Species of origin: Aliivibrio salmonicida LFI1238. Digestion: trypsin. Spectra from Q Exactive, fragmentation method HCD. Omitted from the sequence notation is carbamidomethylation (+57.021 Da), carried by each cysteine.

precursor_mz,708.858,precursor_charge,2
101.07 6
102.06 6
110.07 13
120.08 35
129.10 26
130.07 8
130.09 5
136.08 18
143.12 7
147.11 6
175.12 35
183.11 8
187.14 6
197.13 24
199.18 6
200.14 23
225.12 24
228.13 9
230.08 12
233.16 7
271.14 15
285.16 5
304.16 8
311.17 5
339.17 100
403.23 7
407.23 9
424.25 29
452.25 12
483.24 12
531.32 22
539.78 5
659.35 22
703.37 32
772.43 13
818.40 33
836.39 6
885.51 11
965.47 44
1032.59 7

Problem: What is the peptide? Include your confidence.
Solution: (-17.03)-QLNIFDGDKVER
Chance of being right: 0.99
Other candidates: none in contention

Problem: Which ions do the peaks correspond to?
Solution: 175.12 (y1); 304.16 (y2); 403.23 (y3); 531.32 (y4); 703.37 (y6); 818.40 (y7); 965.47 (y8); 483.24 (y8^2+); 539.78 (y9^2+); 225.12 (b2); 339.17 (b3); 452.25 (b4); 197.13 (a2); 311.17 (a3); 424.25 (a4); 200.14 (internal-LN-CO); 228.13 (internal-LN); 101.07 (immonium Q); 102.06 (immonium E); 120.08 (immonium F)
Probably mixed in: VGNLFILPASQTR/2 at m/z 708.40, with 271.14 (b3); 659.35 (y6); 772.43 (y7); 885.51 (y8); 1032.59 (y9)